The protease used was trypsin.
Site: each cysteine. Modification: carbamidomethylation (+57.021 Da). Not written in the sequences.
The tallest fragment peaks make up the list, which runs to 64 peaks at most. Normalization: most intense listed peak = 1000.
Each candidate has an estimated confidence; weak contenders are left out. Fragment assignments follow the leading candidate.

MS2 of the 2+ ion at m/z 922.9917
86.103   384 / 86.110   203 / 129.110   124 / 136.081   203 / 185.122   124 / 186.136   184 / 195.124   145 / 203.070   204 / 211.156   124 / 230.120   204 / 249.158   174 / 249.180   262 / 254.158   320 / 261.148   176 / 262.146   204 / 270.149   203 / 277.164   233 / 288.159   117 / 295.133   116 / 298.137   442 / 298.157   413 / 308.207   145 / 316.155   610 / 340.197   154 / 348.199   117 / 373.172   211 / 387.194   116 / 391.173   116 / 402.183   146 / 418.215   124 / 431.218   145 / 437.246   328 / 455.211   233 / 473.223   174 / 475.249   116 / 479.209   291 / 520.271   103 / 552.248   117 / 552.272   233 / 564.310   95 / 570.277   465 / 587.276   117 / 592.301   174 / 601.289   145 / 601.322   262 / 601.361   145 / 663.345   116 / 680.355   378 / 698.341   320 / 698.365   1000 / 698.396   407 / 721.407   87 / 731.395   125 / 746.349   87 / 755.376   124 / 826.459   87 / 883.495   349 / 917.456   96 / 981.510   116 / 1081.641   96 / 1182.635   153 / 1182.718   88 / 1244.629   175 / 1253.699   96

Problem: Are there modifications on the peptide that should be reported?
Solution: No modifications to list.

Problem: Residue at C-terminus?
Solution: Residue: lysine (K).

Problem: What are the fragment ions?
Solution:
b2+	203.070
y2+	262.146
a3+	288.159
b3-H2O+	298.137
b3+	316.155
int YLA	348.199
y3-H2O+	373.172
y3+	391.173
int PPLE	437.246
int PLED	455.211
b4+	479.209
int PPLED	552.272
a5+	564.310
b5+	592.301
y5+	601.322
b6+	663.345
y6-H2O+	680.355
y6+	698.365
b7-H2O+	746.349
y7+	826.459
y8+	883.495
y10+	1081.641
y11+	1182.635
y12+	1253.699

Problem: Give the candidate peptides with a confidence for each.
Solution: DSIYLATVVGKPPLEDK [0.99]

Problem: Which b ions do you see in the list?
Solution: b2, b3, b4, b5 and b6.

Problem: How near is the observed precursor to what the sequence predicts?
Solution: Against the calculated m/z of 923.0038, the error is -13.2 ppm.

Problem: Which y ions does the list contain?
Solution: y2, y3, y5, y6, y7, y8, y10, y11 and y12.